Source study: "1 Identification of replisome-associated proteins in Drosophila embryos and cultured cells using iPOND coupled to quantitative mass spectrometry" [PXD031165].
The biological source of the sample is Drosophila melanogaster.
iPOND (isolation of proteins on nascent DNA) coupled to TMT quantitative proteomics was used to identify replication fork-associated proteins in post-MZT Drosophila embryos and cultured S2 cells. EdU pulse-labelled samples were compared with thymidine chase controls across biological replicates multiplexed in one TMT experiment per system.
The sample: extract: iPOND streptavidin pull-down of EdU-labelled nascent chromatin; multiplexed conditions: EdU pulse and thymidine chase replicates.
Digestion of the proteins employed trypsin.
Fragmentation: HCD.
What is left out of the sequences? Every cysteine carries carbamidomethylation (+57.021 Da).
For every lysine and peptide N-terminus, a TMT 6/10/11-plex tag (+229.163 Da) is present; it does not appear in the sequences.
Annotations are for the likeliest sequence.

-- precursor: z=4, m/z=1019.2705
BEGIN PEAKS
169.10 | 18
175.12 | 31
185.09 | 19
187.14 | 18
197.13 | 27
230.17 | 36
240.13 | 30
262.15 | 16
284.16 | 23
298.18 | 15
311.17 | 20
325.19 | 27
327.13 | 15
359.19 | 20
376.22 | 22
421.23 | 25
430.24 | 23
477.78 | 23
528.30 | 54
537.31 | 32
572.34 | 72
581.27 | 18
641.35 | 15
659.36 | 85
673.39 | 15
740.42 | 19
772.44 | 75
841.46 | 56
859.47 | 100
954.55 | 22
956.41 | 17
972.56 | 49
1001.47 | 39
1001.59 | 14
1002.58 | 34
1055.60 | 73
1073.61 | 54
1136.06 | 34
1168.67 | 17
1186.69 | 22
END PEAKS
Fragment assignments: {"659.36": "b4", "772.44": "b5 +L", "859.47": "b6 +S", "972.56": "b7 +L", "1073.61": "b8 +T", "1186.69": "b9 +I", "325.19": "y3-18", "641.35": "b4-18", "841.46": "b6-18", "954.55": "b7-18", "1055.60": "b8-18", "1168.67": "b9-18", "169.10": "internal-AP", "197.13": "internal-PV", "240.13": "internal-APA", "298.18": "internal-TPV", "311.17": "internal-APAA", "230.17": "intact tag"}
Peptide call: SLNDLSLTITTGGETAPAAAAGEGGEKAESAETATPVQ (about even)